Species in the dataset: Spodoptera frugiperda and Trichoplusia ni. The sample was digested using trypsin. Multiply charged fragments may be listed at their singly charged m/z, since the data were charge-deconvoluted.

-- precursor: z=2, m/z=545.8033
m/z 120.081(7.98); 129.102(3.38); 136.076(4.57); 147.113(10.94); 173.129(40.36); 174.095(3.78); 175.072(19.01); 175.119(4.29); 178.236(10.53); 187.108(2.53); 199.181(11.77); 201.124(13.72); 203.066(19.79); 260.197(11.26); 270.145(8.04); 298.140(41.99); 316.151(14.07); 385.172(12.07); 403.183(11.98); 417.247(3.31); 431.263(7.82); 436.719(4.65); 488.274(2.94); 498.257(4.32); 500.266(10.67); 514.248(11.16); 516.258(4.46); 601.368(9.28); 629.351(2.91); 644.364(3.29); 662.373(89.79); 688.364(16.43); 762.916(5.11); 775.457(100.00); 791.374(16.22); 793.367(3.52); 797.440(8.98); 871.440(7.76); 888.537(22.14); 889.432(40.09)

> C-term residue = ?
It is lysine (K).

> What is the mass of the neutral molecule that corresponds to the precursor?
First m/z − 1.00728, then × 2: 1089.592 Da.

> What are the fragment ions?
129.102 is y1-H2O, 147.113 is y1, 173.129 is internal SL-CO, 175.072 is a2, 201.124 is internal SL, 203.066 is b2, 260.197 is y2, 298.140 is b3-H2O, 316.151 is b3, 403.183 is internal LDSS, 644.364 is y6-H2O, 662.373 is y6, 775.457 is y7, 888.537 is y8

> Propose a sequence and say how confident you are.
1. DSLLDSSLIK (prob. 0.99)

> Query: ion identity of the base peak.
m/z 775.457, ion y7, the last 7 residues (LDSSLIK), charge 1+.